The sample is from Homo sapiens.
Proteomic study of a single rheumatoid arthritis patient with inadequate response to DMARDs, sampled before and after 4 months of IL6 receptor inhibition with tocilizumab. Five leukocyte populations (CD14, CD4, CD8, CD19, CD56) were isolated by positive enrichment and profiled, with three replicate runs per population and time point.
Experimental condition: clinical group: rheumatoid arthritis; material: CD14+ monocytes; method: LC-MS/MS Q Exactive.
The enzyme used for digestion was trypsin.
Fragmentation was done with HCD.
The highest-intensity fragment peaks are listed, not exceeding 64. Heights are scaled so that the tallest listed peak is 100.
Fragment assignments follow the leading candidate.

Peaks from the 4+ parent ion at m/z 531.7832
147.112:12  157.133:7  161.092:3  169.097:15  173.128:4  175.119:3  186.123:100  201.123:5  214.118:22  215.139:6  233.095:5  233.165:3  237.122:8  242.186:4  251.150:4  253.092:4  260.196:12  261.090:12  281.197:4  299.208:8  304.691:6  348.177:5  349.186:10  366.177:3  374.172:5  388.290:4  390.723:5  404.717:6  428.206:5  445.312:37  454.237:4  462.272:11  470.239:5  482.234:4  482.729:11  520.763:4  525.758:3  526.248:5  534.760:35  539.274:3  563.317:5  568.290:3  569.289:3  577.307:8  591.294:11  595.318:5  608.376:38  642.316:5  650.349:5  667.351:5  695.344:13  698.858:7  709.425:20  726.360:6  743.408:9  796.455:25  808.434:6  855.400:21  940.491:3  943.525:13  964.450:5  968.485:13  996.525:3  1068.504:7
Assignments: 147.112 y(1), 260.196 y(2), 388.290 y(3), 445.312 y(4), 608.376 y(5), 304.691 y(5)++, 709.425 y(6), 796.455 y(7), 943.525 y(8), 214.118 b(2), 695.344 b(6), 348.177 b(6)++, 808.434 b(7), 404.717 b(7)++, 470.239 b(8)++, 1068.504 b(9), 534.760 b(9)++, 242.186 y(2)-H2O, 996.525 y(17)-H2O++, 525.758 b(9)-H2O++, 526.248 b(9)-NH3++, 186.123 a(2), 667.351 a(6), 173.128 VT-CO internal, 201.123 VT internal, 233.095 ME-CO internal, 251.150 HI internal, 253.092 DH internal, 261.090 ME internal, 299.208 GKI internal, 349.186 YGK internal, 366.177 DHI internal, 374.172 IME internal, 462.272 YGKI internal, 482.234 TKDH internal
Shortlist:
#1 NVTKDHIMEIFSTYGKIK (0.99)
Error: -2.3 ppm
Bonds covered: 13 of 17
Source protein: RNA-binding protein with serine-rich domain 1 (RNPS1, Q15287)
Organism: Homo sapiens